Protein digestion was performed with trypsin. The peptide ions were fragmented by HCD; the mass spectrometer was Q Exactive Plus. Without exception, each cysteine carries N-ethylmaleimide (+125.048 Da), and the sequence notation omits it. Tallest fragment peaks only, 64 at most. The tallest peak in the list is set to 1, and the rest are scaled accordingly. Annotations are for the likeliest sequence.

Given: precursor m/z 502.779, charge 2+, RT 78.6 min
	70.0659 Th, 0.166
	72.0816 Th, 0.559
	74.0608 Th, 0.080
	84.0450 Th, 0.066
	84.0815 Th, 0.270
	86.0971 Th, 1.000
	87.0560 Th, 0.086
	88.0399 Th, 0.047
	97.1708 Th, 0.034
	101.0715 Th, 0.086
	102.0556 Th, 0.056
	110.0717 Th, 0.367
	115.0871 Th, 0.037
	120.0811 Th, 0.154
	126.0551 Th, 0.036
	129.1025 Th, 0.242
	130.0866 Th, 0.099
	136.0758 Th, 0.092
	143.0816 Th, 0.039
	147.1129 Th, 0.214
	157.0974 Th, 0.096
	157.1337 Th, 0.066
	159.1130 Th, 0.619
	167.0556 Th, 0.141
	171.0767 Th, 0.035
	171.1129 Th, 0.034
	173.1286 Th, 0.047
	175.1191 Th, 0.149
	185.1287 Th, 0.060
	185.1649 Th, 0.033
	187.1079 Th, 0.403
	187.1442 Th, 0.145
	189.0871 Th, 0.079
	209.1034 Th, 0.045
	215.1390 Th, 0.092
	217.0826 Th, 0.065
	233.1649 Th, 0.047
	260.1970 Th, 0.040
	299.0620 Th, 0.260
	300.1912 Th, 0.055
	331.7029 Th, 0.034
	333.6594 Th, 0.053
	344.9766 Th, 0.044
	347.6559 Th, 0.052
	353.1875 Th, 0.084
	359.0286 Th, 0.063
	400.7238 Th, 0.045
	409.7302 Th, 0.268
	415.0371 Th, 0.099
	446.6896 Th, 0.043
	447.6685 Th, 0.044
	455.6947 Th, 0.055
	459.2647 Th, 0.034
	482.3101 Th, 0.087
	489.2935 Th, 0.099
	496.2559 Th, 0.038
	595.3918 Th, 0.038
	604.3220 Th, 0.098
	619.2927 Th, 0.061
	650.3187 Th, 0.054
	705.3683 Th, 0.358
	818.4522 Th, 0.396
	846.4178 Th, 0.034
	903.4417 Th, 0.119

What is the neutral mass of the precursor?
Subtract 1.00728 from the m/z and multiply the result by 2: 1003.543 Da.

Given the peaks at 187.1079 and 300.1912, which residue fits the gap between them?
Here the gap is 113.0833, a match for leucine or isoleucine (L/I) with its residue mass of 113.0841.

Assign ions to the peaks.
- y1 +R, 175.1191
- y3 +WK, 489.2935
- y4 +D, 604.3220
- y5 +T, 705.3683
- y5^2+, 353.1875
- y6 +I, 818.4522
- y6^2+, 409.7302
- y7^2+ +V, 459.2647
- b2 +SV, 187.1079
- b3 +I, 300.1912
- y6-H2O^2+, 400.7238
- a2, 159.1130
- int IT-CO, 187.1442
- int TD-CO, 189.0871
- int IT, 215.1390
- int TD, 217.0826
- immonium V, 72.0816
- immonium T, 74.0608
- immonium K-NH3, 84.0815
- immonium L/I, 86.0971
- immonium D, 88.0399

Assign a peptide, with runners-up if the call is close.
SVITDWKR (99%)

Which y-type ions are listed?
y1, y3, y4, y5, y6 and y7.

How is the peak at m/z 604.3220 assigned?
The signal at m/z 604.3220 is annotated y4: the last 4 residues (DWKR), charge 1+.